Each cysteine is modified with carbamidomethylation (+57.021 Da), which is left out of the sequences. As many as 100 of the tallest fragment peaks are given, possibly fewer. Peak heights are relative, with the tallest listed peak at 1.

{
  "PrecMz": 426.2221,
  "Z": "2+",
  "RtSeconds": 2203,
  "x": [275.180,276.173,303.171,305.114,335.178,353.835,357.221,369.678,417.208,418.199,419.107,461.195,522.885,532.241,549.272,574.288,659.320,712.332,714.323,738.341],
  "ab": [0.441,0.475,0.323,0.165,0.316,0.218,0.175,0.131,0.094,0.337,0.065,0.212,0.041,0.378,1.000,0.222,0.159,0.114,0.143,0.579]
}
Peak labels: 335.178 y3 +GMK; 549.272 y5 +DV; 712.332 y6 +Y; 303.171 b2 +(+26.02)-IY; 418.199 b3 +D; 574.288 b5 +VG; 532.241 y5-NH3
Top hit: (+26.02)-IYDVGMK [70%] or none of these [30%]
Neutral mass: 850.430 Da

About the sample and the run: Origin (species): Arabidopsis thaliana. Recorded for this sample: material: flower buds; treatment: pull-down with RFP-Trap; extract: formaldehyde cross-linked RFP-Trap immunoprecipitate. Enzyme used for proteolysis: trypsin. Instrument for these spectra: timsTOF Pro 2.